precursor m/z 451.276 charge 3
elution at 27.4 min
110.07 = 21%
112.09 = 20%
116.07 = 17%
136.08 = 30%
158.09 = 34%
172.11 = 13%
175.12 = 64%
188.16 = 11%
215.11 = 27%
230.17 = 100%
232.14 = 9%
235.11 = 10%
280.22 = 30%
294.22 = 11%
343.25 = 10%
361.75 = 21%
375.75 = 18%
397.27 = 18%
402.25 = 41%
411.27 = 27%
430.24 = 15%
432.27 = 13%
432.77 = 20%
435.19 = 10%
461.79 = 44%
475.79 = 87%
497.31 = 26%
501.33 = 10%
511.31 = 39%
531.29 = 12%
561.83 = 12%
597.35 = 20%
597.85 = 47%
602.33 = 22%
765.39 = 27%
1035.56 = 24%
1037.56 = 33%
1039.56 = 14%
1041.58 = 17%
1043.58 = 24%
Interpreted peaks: y1 +R at 175.12, y2 +G at 232.14, y4 +AV at 402.25, y5 +E at 531.29, y6 +A at 602.33, y7 +Y at 765.39, b1++ +(+229.16)-K(+229.16) at 294.22, b2++ +Y at 375.75, b3++ +A at 411.27, b4++ +E at 475.79, b5++ +A at 511.31, y1-NH3 at 158.09, y2-NH3 at 215.11, int. YA at 235.11, int. YAEA at 435.19, R-NH3 immonium at 112.09, Y immonium at 136.08, intact tag at 230.17
Peptide: (+229.16)-K(+229.16)YAEAVGR (confident)
Modifications: a TMT 6/10/11-plex tag on the N-terminus and a TMT 6/10/11-plex tag on K1 | Molecular formula: C55[13C]8H104N14[15N]2O16 | Share of listed intensity explained: 56% | Cleavages seen: 7 of 7 | Taxon: Mus musculus | Order not fixed by the main ion series: none

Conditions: Sample organism: Mus musculus. The sample: material: skeletal muscle. The digestion used trypsin. Measured on Q Exactive HF.